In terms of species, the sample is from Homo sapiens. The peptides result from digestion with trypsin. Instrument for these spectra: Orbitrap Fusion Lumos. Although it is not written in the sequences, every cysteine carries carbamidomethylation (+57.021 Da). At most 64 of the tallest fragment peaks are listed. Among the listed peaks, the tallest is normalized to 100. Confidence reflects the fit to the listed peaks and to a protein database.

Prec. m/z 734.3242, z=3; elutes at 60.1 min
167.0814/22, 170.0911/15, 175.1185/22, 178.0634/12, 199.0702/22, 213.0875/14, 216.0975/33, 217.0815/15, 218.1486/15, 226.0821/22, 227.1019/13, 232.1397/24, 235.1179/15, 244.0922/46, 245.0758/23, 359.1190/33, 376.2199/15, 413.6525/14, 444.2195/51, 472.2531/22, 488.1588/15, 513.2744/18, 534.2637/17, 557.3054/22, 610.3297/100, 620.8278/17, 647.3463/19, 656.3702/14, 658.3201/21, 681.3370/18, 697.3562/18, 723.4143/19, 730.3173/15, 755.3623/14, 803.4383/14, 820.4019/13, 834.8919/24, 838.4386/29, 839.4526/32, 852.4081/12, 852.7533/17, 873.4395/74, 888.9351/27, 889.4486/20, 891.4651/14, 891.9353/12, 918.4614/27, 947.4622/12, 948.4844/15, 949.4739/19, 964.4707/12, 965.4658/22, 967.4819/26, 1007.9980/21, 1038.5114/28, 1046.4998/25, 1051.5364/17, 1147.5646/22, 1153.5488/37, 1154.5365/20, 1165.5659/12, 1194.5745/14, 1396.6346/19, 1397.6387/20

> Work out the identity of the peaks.
376.2199: y3
513.2744: y4
610.3297: y5
723.4143: y6
838.4386: y7
967.4819: y8
1038.5114: y9
1153.5488: y10
1396.6346: y12
755.3623: y13 2+
244.0922: b2
359.1190: b3
488.1588: b4
949.4739: y8-H2O
226.0821: b2-H2O
216.0975: a2
1397.6387: y12 13C

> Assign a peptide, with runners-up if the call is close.
NEDEFGLNEDAEDLPHQTK
Probability correct: 0.99

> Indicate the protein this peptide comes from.
DmX-like protein 1 (DMXL1, Q9Y485), residues 2090 to 2108.

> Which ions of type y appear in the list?
y3, y4, y5, y6, y7, y8, y9, y10, y12 and y13.

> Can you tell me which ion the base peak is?
That peak, m/z 610.3297, is y5: the last 5 residues (PHQTK), charge 1+.

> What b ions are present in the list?
b2, b3 and b4.